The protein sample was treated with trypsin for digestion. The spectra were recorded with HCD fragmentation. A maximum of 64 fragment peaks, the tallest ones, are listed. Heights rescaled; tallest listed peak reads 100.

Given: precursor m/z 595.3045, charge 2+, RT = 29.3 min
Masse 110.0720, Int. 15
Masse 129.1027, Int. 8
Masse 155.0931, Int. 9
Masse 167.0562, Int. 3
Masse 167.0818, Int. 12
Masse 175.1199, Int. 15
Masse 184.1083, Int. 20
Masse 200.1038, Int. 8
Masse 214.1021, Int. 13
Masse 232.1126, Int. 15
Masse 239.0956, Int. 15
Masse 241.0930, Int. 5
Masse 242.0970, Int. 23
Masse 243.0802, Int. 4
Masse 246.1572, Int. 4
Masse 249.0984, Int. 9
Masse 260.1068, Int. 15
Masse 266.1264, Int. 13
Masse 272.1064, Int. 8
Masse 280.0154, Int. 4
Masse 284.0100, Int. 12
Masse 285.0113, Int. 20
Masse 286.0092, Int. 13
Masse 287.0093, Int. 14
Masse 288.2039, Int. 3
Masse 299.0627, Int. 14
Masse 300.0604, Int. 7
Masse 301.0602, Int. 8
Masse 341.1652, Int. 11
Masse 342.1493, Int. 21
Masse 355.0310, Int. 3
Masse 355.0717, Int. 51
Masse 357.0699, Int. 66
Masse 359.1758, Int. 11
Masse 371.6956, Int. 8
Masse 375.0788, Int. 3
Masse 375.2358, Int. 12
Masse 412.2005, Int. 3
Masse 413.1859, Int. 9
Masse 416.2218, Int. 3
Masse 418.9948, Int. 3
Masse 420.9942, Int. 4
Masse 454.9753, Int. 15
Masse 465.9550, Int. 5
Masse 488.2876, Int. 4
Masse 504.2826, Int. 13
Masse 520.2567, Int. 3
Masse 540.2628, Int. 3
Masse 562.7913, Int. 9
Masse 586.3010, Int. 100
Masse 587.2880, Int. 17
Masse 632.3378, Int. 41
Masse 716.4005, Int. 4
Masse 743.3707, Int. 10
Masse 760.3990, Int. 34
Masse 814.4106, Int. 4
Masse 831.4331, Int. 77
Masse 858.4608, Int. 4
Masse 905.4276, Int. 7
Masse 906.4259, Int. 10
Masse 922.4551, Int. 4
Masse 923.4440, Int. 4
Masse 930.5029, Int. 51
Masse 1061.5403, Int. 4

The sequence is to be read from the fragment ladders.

The precursor has m/z 595.3045 and charge 2+, which gives a neutral mass of 1188.594 Da.

y ladder (C-terminus first), start = water + proton (19.018):
y1 175.1199: +156.1021 = R
y2 288.2039: +113.0840 = L/I
y3 375.2358: +87.0319 = S
y4 504.2826: +129.0468 = E
y5 632.3378: +128.0552 = Q
y6 760.3990: +128.0612 = Q
y7 831.4331: +71.0341 = A
y8 930.5029: +99.0698 = V
y9 1061.5403: +131.0374 = M
From the final y ion to the full peptide (MH+): 128.06 = Q

Start at 1.007 (a proton) and follow the b series from the N-terminus:
b2 260.1068: +259.0995 = a gap that fits C(+57.02) + V, or M + Q (order open)
b3 359.1758: +99.0690 = V

The matching peptide is QMVAQQESIR; 1188.592 Da is its calculated mass. Caveat: nothing in these steps tells L from I.

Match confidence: 0.99
Assigned peaks:
175.12  y1+
200.10  AQ internal
232.11  a2+
242.10  b2-H2O+
243.08  b2-NH3+
260.11  b2+
288.20  y2+
341.17  b3-H2O+
342.15  b3-NH3+
359.18  b3+
371.70  y6-H2O++
375.24  y3+
412.20  b4-H2O+
413.19  b4-NH3+
416.22  y7++
504.28  y4+
540.26  b5-H2O+
586.30  precursor-H2O++
632.34  y5+
743.37  y6-NH3+
760.40  y6+
814.41  y7-NH3+
831.43  y7+
930.50  y8+
1061.54  y9+